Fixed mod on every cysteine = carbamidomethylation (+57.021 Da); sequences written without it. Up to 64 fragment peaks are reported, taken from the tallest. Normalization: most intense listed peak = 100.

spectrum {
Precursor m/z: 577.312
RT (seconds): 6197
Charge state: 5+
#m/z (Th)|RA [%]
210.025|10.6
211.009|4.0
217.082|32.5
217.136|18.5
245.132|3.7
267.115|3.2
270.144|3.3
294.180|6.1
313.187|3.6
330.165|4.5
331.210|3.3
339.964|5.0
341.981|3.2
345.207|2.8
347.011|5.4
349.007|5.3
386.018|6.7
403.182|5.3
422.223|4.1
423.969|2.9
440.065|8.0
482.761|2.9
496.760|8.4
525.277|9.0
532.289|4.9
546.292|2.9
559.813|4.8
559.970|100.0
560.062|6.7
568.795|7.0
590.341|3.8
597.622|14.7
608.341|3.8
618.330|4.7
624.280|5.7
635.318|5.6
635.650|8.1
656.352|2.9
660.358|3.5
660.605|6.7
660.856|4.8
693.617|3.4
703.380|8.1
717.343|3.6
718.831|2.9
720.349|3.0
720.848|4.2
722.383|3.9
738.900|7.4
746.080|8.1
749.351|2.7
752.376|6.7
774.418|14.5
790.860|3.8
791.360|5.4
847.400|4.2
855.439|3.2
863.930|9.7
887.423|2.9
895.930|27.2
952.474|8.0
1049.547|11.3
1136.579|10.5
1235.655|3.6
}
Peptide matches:
  LMSTVDPKLNHVAAGLVSPSLKSDTSSK 90%
Modifications: none
Formula: C124H212N34O42S
Monoisotopic mass: 2881.5219 Da
Bond coverage: 11 of 27
Order not shown by the fragments: L1-M2, S3-D6, P7-V12, G15-L16, P19-L21, S23-D24, T25-K28
Peak identities: y4 at 422.22 | y6 at 624.28 | y7 at 752.38 | y10 at 1049.55 | y10 2+ at 525.28 | y11 at 1136.58 | y11 2+ at 568.80 | y12 at 1235.66 | y12 2+ at 618.33 | y14 2+ at 703.38 | y15 2+ at 738.90 | y16 2+ at 774.42 | y22 3+ at 746.08 | b2 at 245.13 | b8-NH3 at 855.44 | a2 at 217.14 | int AAGL at 313.19 | int STVD at 403.18 | int PKLNH at 590.34

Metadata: Species listed for the study: Homo sapiens and Mus musculus. Proteins were cut into peptides with trypsin. The peptides were measured on Q Exactive.